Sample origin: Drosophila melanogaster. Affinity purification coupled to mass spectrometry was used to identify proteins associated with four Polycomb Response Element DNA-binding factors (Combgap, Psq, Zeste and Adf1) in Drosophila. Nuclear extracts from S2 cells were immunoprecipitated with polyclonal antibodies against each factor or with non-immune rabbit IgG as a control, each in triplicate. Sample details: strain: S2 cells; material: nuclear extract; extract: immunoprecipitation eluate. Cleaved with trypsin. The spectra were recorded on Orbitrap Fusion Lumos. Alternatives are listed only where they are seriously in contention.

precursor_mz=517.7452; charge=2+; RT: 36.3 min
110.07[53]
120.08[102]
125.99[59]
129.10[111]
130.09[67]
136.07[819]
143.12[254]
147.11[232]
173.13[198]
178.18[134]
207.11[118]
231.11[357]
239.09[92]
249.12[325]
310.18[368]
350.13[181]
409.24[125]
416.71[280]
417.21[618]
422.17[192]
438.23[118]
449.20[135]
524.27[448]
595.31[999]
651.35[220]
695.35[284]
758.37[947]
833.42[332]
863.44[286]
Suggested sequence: EFYADVYK
Confidence: confident, 99%
Modifications: none; Theoretical neutral mass: 1033.4757 Da; Protein: LD46502p (qkr58E-3, Q95TJ8)
Peak annotations:
  120.08 imm. F
  129.10 y1-H2O
  130.09 y1-NH3
  136.07 imm. Y
  147.11 y1
  249.12 a2
  310.18 y2
  409.24 y3
  422.17 b3-H2O
  449.20 internal-YADV
  524.27 y4
  595.31 y5
  758.37 y6